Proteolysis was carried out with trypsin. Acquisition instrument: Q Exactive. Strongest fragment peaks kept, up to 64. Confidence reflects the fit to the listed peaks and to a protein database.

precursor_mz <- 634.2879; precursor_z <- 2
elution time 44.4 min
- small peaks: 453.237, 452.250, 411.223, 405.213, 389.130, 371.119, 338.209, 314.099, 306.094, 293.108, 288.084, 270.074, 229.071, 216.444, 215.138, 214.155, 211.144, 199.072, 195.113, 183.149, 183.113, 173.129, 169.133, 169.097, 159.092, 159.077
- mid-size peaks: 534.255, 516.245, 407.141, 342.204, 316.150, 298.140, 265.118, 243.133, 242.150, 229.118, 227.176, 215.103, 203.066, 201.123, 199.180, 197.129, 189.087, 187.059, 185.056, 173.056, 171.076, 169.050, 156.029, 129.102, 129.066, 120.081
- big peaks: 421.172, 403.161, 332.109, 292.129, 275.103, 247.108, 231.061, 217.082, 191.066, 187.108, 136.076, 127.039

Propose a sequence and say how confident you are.
EYQLLDVTDDG (0.99)

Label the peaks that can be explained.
{"403.161": "b3-H2O", "191.066": "y2", "421.172": "b3", "275.103": "b2-H2O", "332.109": "internal-TDD", "136.076": "imm. Y", "265.118": "a2", "173.056": "y2-H2O", "534.255": "b4", "516.245": "b4-H2O", "298.140": "internal-DVT-H2O", "342.204": "internal-LLD", "316.150": "internal-DVT", "407.141": "y4", "288.084": "y3-H2O", "306.094": "y3", "405.213": "internal-YQL", "314.099": "internal-TDD-H2O", "389.130": "y4-H2O"}

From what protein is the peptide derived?
Eukaryotic translation initiation factor 5A (AA0117_g10272, A0A177DIZ9, Alternaria alternata), residues 93 to 103 (shared; other genes: 1).

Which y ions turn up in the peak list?
y2, y3 and y4.

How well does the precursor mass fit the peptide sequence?
Theoretical m/z = 634.2881, thus error = -0.3 ppm.